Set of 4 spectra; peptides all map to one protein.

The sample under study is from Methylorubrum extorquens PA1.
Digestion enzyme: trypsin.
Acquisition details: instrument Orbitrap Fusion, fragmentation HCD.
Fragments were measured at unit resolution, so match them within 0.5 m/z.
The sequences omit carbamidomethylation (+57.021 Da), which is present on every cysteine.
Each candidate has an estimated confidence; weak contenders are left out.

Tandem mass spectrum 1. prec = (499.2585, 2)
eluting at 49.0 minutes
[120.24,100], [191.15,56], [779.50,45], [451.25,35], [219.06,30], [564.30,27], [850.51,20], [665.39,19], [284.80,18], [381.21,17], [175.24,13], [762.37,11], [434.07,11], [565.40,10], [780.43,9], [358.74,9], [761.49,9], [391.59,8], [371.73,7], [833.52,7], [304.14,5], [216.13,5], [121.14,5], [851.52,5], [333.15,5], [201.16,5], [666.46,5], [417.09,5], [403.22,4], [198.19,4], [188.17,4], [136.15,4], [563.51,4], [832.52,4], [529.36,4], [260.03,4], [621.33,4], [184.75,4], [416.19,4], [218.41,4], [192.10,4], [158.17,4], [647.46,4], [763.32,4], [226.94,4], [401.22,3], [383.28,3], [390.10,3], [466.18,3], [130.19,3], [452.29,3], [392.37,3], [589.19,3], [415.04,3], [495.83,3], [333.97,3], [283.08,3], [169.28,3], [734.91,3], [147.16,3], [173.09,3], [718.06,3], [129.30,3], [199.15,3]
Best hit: FANTIFER (0.99)
Identified fragments: 158.17 y1-NH3+, 175.24 y1+, 191.15 a2+, 201.16 b2-H2O+, 219.06 b2+, 304.14 y2+, 333.15 b3+, 381.21 y6-H2O++, 416.19 b4-H2O+, 451.25 y3+, 452.29 y3+ isotope, 529.36 b5-H2O+, 564.30 y4+, 565.40 y4+ isotope, 665.39 y5+, 761.49 y6-H2O+, 762.37 y6-NH3+, 763.32 y6-NH3+ isotope, 779.50 y6+, 780.43 y6+ isotope, 832.52 y7-H2O+, 833.52 y7-NH3+, 850.51 y7+, 851.52 y7+ isotope

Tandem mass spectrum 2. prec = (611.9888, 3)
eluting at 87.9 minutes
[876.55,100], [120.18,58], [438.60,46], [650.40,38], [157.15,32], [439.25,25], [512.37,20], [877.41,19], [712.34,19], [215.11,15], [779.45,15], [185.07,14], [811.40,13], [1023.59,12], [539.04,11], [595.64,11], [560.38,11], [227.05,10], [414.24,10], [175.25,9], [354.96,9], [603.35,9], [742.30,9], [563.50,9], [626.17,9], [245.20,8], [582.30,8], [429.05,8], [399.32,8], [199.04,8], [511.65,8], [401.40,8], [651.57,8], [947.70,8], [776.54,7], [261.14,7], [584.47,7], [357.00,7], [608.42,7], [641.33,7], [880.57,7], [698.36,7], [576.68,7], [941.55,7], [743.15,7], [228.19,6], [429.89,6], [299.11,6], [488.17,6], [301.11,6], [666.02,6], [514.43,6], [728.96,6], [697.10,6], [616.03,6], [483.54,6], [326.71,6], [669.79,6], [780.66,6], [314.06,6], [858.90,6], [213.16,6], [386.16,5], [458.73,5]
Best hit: AINDAVGAVFPESQIFR (0.99)
Identified fragments: 120.18 imm. F, 157.15 a2+ or y1-H2O+, 175.25 y1+, 185.07 b2+, 299.11 b3+, 414.24 b4+, 438.60 y7++, 512.37 y8++, 563.50 y4+, 626.17 y11++, 641.33 b7+, 650.40 y5+, 651.57 y5+ isotope, 712.34 b8+, 779.45 y6+, 811.40 b9+, 876.55 y7+, 877.41 y7+ isotope, 1023.59 y8+

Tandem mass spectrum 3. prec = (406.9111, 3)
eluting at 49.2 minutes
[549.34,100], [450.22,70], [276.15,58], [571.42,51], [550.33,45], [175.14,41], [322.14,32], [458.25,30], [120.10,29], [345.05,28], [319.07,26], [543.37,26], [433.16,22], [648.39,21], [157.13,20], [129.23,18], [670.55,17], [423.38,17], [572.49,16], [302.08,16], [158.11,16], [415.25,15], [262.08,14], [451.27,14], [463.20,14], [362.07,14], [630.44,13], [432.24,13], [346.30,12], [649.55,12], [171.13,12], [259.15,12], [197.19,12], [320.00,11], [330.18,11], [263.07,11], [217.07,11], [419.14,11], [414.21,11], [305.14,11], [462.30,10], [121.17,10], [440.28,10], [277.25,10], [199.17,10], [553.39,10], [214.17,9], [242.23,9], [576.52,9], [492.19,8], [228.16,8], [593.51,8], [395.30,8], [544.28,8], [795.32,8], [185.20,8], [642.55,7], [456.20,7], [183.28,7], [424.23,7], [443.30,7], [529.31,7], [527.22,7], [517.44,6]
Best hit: KLSEIVVQFR (0.99)
Identified fragments: 120.10 imm. F, 157.13 y1-H2O+, 175.14 y1+, 214.17 a2+, 242.23 b2+, 305.14 y2-NH3+, 322.14 y2+, 432.24 y3-H2O+, 440.28 b4-H2O+ or b8-H2O++, 450.22 y3+, 451.27 y3+ isotope, 458.25 b4+, 549.34 y4+, 550.33 y4+ isotope, 553.39 b5-H2O+, 571.42 b5+, 572.49 b5+ isotope, 648.39 y5+, 649.55 y5+ isotope

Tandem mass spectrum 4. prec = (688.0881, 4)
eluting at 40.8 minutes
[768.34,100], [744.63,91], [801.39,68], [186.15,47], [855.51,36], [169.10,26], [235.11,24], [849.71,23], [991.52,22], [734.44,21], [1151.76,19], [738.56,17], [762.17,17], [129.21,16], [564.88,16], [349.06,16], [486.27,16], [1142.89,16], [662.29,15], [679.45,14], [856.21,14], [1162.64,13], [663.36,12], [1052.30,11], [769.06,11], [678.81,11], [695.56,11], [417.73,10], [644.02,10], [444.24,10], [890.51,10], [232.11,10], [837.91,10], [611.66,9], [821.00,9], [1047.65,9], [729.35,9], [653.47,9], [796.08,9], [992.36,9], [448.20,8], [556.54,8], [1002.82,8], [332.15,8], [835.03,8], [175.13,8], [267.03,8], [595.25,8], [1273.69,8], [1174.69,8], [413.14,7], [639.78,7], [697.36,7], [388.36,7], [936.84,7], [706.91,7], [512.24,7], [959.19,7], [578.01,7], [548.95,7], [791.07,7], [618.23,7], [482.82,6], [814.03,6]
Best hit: GQYVAGAVSGRPVESYHTDLGSNAASR (0.99)
Identified fragments: 169.10 b2-NH3+, 175.13 y1+, 186.15 b2+, 332.15 b3-NH3+ or y7++, 349.06 b3+, 388.36 y8++, 448.20 b4+, 564.88 y11++, 639.78 y18+++, 662.29 y7+, 729.35 b8-NH3+, 744.63 y22+++, 768.34 y23+++, 801.39 y24+++, 855.51 y25+++, 890.51 y9+ or b10+, 959.19 y18++, 991.52 y10+, 992.36 y10+ isotope, 1002.82 y19++, 1052.30 y20++, 1151.76 y23++

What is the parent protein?
Glucose-6-phosphate 1-dehydrogenase (zwf, A0AAX3WGV1).

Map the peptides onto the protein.
AINDAVGAVFPESQIFR (160-176), FANTIFER (194-201), GQYVAGAVSGRPVESYHTDLGSNAASR (288-314), KLSEIVVQFR (346-355).

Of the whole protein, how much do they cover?
13% (62 of 492 residues).